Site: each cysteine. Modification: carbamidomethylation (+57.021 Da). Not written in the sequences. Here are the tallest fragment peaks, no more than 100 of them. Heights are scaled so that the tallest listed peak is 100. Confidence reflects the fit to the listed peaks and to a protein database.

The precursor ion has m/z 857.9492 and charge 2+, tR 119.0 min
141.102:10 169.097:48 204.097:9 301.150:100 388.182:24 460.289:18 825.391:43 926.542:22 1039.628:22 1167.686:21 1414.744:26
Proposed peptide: KLFAPQQILQCSPAN
Posterior probability: 0.99
Mods: only the fixed ones
Formula: C76H123N21O22S
Calculated monoisotopic mass: 1713.8872 Da
Mass error: -2.0 ppm
Intensity explained: 88%
Measured neutral mass: 1713.884 Da
Stretches of unproven order: K1-A4, P5-I8, A14-N15
Explained peaks: 141.102 [int AP-CO], 169.097 [int AP], 204.097 [y2], 301.150 [y3], 388.182 [y4], 460.289 [b4], 926.542 [b8], 1039.628 [b9], 1167.686 [b10], 1414.744 [b12]

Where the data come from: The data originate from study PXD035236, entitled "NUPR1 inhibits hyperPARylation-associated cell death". Species of origin: Homo sapiens. Sample details: strain: MiaPaCa-2; material: cell lysate immunoprecipitate; treatment: glucose starvation; time: 24 h; extract: anti-GFP immunoprecipitation (GFP-Trap). Cleavage enzyme: trypsin. Tandem mass spectra were obtained on Q Exactive Plus by means of HCD fragmentation.